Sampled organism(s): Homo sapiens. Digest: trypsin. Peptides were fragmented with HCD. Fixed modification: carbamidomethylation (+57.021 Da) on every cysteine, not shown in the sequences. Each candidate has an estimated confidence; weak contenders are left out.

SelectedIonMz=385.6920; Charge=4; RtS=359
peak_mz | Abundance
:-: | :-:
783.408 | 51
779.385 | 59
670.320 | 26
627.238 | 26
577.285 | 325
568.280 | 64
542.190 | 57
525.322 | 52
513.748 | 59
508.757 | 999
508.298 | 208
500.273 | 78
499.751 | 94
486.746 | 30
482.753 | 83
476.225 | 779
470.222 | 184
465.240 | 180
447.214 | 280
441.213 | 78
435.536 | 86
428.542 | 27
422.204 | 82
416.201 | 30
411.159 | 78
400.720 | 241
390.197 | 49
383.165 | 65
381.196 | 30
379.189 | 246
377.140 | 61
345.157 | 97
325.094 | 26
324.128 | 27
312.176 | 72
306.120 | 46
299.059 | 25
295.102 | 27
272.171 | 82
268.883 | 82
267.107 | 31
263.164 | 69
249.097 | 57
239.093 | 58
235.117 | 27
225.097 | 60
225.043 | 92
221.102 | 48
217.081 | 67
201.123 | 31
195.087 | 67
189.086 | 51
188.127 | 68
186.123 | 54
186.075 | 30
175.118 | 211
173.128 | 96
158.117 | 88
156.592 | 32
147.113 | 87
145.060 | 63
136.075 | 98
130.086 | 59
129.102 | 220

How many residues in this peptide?
Number of residues: 14.

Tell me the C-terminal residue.
The residue is arginine (R).

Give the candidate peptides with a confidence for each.
LSGEHSESSTPRPR, firm, 99%

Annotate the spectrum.
ion	m/z
SG internal	145.060
a_2+	173.128
y_1+	175.118
ST internal	189.086
b_2+	201.123
SE internal	217.081
HS internal	225.097
EH-H2O internal	249.097
y_4++	263.164
EH internal	267.107
y_2+	272.171
GEH-H2O internal	306.120
GEH internal	324.128
y_7++	400.720
SGEH internal	411.159
y_12+++	447.214
y_8++	465.240
y_13+++	476.225
y_9-H2O++	499.751
y_4-NH3+	508.298
y_9++	508.757
y_4+	525.322
y_10-H2O++	568.280
y_10++	577.285
y_12++	670.320
y_7-NH3+	783.408

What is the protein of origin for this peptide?
Pogo transposable element with ZNF domain (POGZ, Q7Z3K3), residues 1359 to 1372.

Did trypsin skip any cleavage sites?
It has none.